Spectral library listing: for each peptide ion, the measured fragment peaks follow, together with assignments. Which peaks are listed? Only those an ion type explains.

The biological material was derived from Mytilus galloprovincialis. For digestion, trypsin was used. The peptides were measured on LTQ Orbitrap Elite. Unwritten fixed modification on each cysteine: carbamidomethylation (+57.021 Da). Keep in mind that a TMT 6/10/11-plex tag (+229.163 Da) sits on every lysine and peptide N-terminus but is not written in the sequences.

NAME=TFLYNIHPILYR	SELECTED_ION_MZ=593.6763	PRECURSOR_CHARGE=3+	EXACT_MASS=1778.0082
m/z       I         Ion
=============================
1025.585  0.06      y_8
981.556   0.05      b_6
953.567   0.04      a_6
911.543   0.03      y_7
868.476   0.66      b_5
850.465   0.03      b_5-H2O
840.481   0.20      a_5
798.460   0.14      y_6
781.437   0.03      y_6-NH3
754.432   0.59      b_4
726.438   0.15      a_4
661.403   0.94      y_5
644.376   0.09      y_5-NH3
591.370   0.90      b_3
564.347   0.14      y_4
563.375   0.16      a_3
478.286   0.58      b_2
460.276   0.02      b_2-H2O
451.267   0.14      y_3
450.291   0.10      a_2
434.240   0.10      y_3-NH3
338.182   0.08      y_2
331.218   0.22      b_1
324.228   0.16      internal-PIL
321.155   0.19      y_2-NH3
303.223   0.06      a_1
278.113   0.03      internal-YN
277.154   0.06      internal-LY
251.151   0.02      internal-IH
249.160   0.12      internal-LY-CO
230.170   0.18      intact tag
223.156   0.02      internal-IH-CO
211.144   0.34      internal-PI
183.149   0.39      internal-PI-CO
175.119   0.26      y_1
158.092   0.06      y_1-NH3
136.076   0.50      Imm-Y
120.081   0.08      Imm-F
110.071   1.00      Imm-H
END
P(correct): 0.99

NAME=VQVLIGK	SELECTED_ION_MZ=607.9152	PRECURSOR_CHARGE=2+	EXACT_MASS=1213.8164
m/z       I         Ion
=============================
1214.826  0.15      parent
886.589   0.05      y_6
869.563   0.02      y_6-NH3
782.531   0.07      b_5
758.536   0.06      y_5
669.449   0.26      b_4
659.465   0.13      y_4
641.455   0.03      y_4-H2O
556.365   0.25      b_3
546.380   0.16      y_3
528.370   0.10      a_3
457.297   0.32      b_2
433.297   0.24      y_2
429.302   0.05      a_2
376.275   0.13      y_1
341.217   0.03      internal-QVL
329.239   0.21      b_1
301.243   0.21      a_1
230.170   1.00      intact tag
101.071   0.03      Imm-Q
END
P(correct): 0.99

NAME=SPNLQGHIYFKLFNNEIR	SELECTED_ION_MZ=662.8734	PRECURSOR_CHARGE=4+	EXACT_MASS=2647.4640
m/z       I         Ion
=============================
1880.028  0.06      y_13
1685.959  0.26      y_11
1572.871  0.65      y_10
1409.810  0.16      y_9
1262.732  0.08      y_8
1166.635  0.09      y_17++
963.516   0.13      b_7
935.520   0.16      a_7
905.484   0.13      y_7
826.463   0.62      b_6
809.437   0.04      b_6-NH3
792.400   0.14      y_6
769.441   0.34      b_5
741.447   0.09      a_5
668.396   0.11      internal-YFK
645.332   0.07      y_5
641.381   0.39      b_4
628.305   0.04      y_5-NH3
613.387   0.28      a_4
528.298   0.94      b_3
500.303   0.19      a_3
386.260   0.14      a_2
325.187   0.06      internal-PNL
323.146   0.04      internal-QGH
317.202   0.48      b_1
308.172   0.08      internal-GHI
288.203   0.33      y_2
271.177   0.04      y_2-NH3
230.170   0.55      intact tag
212.103   0.12      internal-PN
195.088   0.23      internal-GH
175.119   0.32      y_1
167.093   0.23      internal-GH-CO
158.092   0.05      y_1-NH3
136.076   0.10      Imm-Y
120.081   0.11      Imm-F
110.071   1.00      Imm-H
101.071   0.09      Imm-Q
END
P(correct): 0.99